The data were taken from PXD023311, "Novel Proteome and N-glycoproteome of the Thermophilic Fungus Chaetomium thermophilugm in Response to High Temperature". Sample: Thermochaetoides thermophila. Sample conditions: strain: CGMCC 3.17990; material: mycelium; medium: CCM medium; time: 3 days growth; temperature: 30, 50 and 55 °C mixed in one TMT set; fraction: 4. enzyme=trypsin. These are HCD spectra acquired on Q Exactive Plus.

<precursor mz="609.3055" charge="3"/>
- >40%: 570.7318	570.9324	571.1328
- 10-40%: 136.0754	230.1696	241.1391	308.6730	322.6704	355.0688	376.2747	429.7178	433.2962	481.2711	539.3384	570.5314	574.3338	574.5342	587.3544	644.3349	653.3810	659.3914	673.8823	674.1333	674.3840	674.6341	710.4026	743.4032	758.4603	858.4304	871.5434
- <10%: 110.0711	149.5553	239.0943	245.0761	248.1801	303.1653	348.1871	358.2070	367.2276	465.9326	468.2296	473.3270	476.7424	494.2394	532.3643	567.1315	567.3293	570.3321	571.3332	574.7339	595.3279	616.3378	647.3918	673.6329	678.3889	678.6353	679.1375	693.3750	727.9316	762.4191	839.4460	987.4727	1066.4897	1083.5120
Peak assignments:
376.2747	y1
539.3384	y2
653.3810	y3
710.4026	y4
839.4460	y5
1083.5120	y7
367.2276	b1
481.2711	b2
241.1391	b2++
644.3349	b3
322.6704	b3++
743.4032	b4
858.4304	b5
429.7178	b5++
987.4727	b6
494.2394	b6++
693.3750	y4-NH3
1066.4897	y7-NH3
616.3378	a3
110.0711	immonium H
136.0754	immonium Y
230.1696	intact tag
Best match: [+229.1629]-HNYVDEEGNYK[+229.1629]
Reliability: secure
Not ruled out: -
PTMs: a TMT 6/10/11-plex tag on the N-terminus and a TMT 6/10/11-plex tag on K11
Elemental formula: C75[13C]8H122N18[15N]2O26
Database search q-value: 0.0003
Measured neutral mass: 1824.895 Da
Order not fixed by the main ion series: none